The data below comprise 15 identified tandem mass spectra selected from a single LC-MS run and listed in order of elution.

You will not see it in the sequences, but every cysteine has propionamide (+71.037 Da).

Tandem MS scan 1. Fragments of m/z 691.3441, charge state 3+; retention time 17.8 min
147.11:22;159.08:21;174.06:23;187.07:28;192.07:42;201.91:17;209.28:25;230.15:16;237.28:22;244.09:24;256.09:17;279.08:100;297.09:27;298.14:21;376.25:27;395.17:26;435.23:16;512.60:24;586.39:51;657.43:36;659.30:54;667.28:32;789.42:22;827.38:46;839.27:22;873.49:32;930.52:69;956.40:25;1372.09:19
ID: ASGDKEAPAEGEGSEAPITKK (0.90)
Assigned peaks:
ion	m/z
y1	147.11
b2	159.08
GEG internal	244.09
EAP internal	298.14
y3	376.25
y5	586.39
y6	657.43
b7	659.30
b9	827.38
y8	873.49
y9	930.52

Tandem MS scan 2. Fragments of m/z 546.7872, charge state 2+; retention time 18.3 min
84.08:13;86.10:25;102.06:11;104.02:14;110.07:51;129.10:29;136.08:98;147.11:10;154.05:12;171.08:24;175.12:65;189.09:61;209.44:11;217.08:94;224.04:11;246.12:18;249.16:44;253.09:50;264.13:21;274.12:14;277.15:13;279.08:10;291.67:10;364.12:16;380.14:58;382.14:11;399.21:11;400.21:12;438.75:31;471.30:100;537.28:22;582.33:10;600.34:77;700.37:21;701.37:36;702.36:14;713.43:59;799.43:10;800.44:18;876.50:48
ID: SEYIEPAKR (0.99)
Assigned peaks:
ion	m/z
immonium K-NH3	84.08
immonium L/I	86.10
immonium E	102.06
immonium Y	136.08
y1	175.12
a2	189.09
b2	217.08
YI-CO internal	249.16
YI internal	277.15
y5-H2O++	291.67
b3	380.14
y7++	438.75
y4	471.30
y5-H2O	582.33
y5	600.34
y6	713.43
y7	876.50

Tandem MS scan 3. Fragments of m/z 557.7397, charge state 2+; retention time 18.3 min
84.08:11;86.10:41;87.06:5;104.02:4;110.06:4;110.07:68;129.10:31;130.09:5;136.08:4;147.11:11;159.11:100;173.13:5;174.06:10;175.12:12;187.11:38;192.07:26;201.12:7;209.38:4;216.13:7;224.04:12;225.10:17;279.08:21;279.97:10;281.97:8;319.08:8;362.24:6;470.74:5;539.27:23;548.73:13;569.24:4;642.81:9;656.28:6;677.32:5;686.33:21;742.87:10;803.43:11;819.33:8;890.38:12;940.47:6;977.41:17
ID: HSAYSYCGR (0.99)
Assigned peaks:
ion	m/z
immonium H	110.07
immonium Y	136.08
y1	175.12
b2	225.10
parent-H2O++	548.73
y5	656.28
y6	819.33
y7	890.38
y8	977.41

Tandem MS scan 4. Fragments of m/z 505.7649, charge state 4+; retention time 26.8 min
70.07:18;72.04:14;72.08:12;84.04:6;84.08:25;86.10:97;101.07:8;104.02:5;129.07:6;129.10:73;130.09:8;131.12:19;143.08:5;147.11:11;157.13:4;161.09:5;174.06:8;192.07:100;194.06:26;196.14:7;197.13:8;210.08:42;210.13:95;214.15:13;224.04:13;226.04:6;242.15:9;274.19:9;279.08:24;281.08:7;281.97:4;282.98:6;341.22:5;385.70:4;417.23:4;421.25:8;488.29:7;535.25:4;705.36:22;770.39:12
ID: LQSTGNKTEDLKGIDCVK (0.90)
Assigned peaks:
ion	m/z
immonium V	72.08
immonium E-H2O	84.04
immonium K-NH3	84.08
immonium L/I	86.10
immonium Q	101.07
y1-H2O	129.10
y1-NH3	130.09
y1	147.11
a2	214.15
b2	242.15
y7++	417.23
y4	535.25
y6	705.36

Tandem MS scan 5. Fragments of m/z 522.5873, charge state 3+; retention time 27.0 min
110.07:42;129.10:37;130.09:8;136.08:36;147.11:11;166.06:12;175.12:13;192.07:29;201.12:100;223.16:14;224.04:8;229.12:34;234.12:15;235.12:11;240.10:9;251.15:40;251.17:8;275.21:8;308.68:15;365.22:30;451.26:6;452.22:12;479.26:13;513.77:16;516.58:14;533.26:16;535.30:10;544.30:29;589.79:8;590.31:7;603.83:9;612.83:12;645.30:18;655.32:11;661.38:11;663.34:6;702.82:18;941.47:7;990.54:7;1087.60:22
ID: QQMIFSNRPDSSR (0.90)
Assigned peaks:
ion	m/z
y1	175.12
b2-NH3	240.10
parent-H2O+++	516.58
y9++	533.26
y10++	589.79
y11++	655.32
Another precursor seems to contribute: DLLHPSLEEEKKK (3+), giving y1 147.11, b2 229.12, y2 275.21, b4 479.26, b6 663.34, y8 990.54, y9 1087.60

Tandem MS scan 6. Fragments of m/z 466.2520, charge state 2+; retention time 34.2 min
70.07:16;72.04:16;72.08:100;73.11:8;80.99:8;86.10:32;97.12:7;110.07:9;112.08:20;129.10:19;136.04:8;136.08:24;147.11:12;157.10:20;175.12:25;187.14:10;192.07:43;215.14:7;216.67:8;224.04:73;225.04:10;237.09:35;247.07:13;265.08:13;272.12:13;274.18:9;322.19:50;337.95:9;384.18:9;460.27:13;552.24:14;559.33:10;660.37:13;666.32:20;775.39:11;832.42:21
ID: VGDTVWVR (0.99)
Assigned peaks:
ion	m/z
immonium V	72.08
a2	129.10
b2	157.10
y1	175.12
b3	272.12
y2	274.18
y5-NH3++	322.19
y3	460.27
y4	559.33
y5	660.37
y6	775.39
y7	832.42

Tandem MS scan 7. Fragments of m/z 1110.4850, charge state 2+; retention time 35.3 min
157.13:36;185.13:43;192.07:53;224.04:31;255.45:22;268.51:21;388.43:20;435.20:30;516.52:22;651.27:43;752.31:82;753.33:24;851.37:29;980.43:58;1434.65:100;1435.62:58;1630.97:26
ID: AIEDEGGNPDEIEVTSECNK (0.90)
Assigned peaks:
ion	m/z
a2	157.13
b2	185.13
y3	435.20
y5	651.27
y6	752.31
y8	980.43
y12	1434.65

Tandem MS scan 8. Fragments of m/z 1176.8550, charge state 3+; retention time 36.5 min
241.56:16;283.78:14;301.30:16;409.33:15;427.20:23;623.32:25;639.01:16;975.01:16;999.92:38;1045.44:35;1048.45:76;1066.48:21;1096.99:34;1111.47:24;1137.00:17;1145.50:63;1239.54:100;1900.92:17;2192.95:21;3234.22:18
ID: GHPNYGLNEEQPPPPPYSDQACGEEQPVRHD (0.90)
Assigned peaks:
ion	m/z
b8++	427.20
y5	623.32
y17++	999.92
b19++	1045.44
y18++	1048.45
y9	1066.48
y19++	1096.99
b10	1111.47
y20-NH3++	1137.00
y20++	1145.50
b11	1239.54
y19	2192.95

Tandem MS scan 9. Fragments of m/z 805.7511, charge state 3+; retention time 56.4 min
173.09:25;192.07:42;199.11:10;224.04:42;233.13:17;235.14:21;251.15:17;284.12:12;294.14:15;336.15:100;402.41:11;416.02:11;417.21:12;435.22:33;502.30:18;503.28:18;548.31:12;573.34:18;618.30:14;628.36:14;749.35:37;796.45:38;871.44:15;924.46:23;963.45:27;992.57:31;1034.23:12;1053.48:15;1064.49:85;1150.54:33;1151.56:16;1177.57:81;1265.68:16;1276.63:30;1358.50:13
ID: KVTALDPAPVWSPEGYMALQNK (0.90)
Assigned peaks:
ion	m/z
DPA internal	284.12
y4	502.30
y5	573.34
b6	628.36
b8	796.45
y8	924.46
b10	992.57
y9	1053.48
y10	1150.54
b12	1265.68

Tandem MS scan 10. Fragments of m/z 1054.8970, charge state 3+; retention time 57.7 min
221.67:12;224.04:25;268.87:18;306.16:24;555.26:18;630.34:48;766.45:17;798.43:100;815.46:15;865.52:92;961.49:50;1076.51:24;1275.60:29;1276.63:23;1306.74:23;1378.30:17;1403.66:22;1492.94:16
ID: RPVVGAVSVPELTNVQLQAQDYPAPNIMR (0.90)
Assigned peaks:
ion	m/z
y2	306.16
y5	630.34
b8	766.45
y7	798.43
b16-NH3++	815.46
b9	865.52
y8	961.49
y9	1076.51
y11	1275.60
y12	1403.66

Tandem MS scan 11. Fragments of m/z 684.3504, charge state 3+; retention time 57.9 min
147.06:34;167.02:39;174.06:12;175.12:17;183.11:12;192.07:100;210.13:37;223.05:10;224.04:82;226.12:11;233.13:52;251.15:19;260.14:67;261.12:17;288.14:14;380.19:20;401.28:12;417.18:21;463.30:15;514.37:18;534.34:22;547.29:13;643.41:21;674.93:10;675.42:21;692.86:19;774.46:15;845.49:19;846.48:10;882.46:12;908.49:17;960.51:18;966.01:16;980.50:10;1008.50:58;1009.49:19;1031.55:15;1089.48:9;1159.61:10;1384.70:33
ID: CLEIHPQQADAMELLLR (0.99)
Assigned peaks:
ion	m/z
a1	147.06
y1	175.12
a2	260.14
b2	288.14
EIH internal	380.19
y3	401.28
b3	417.18
y4	514.37
y5	643.41
y12++	692.86
y6	774.46
y7	845.49
y15++	882.46
y8	960.51
y9	1031.55
y10	1159.61
y12	1384.70

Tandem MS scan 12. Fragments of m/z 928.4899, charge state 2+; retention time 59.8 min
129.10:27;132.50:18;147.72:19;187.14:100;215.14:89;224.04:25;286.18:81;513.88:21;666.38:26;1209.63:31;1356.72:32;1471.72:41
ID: TIAVDFSLDDIYDKIK (0.90)
Assigned peaks:
ion	m/z
y1-H2O	129.10
a2	187.14
b2	215.14
b3	286.18
y5	666.38
y10	1209.63
y12	1471.72

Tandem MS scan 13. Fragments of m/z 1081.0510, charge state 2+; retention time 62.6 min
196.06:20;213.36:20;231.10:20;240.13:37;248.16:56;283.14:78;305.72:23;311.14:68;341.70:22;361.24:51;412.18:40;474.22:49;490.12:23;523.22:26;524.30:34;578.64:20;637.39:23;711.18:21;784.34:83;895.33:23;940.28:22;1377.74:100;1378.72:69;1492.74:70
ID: FYTEKDPSYFVFLYLTK (0.90)
Assigned peaks:
ion	m/z
TE internal	231.10
y2	248.16
a2	283.14
b2	311.14
y3	361.24
b3	412.18
TEKD internal	474.22
b4-H2O	523.22
y4	524.30
y5	637.39
b6	784.34
y11	1377.74
y12	1492.74

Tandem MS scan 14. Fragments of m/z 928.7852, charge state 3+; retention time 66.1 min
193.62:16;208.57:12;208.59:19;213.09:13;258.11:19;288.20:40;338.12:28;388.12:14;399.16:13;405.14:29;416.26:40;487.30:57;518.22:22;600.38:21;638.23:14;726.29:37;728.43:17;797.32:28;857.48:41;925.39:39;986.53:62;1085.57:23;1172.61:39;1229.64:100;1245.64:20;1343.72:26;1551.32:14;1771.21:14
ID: YCM[Oxidation]QLAQIQEM[Oxidation]IGSVEEQLAQLR (0.99)
Assigned peaks:
ion	m/z
QE internal	258.11
y2	288.20
b2	338.12
QEM[Oxidation] internal	405.14
y3	416.26
y4	487.30
IQEM[Oxidation] internal	518.22
y5	600.38
b5	726.29
y6	728.43
b6	797.32
y7	857.48
b7	925.39
y8	986.53
y9	1085.57
y10	1172.61
y11	1229.64

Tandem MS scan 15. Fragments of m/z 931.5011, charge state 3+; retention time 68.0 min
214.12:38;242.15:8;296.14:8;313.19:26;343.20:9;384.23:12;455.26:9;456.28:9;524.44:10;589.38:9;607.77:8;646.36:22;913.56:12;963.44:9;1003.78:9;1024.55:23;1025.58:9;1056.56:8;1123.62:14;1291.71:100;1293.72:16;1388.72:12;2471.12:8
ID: NVVAATSGLNSFNLIPAVGLNVYSMLK (0.90)
Assigned peaks:
ion	m/z
b2	214.12
VAA internal	242.15
b3	313.19
VAAT internal	343.20
b4	384.23
b5	455.26
y12++	646.36
y9	1024.55
y10	1123.62
y12	1291.71
b14	1388.72

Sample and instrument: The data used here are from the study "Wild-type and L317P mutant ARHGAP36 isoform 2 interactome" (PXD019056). The sample analysed here came from Mus musculus. Conditions of this sample: strain: NIH-3T3; material: fibroblast cells; treatment: retroviral transduction of ARHGAP36-LAP; time: 24 hours after transduction; medium: DMEM with 10% calf serum; extract: LAP tandem affinity purification (anti-GFP and S-protein beads), on-bead digest. Proteins were proteolysed with trypsin.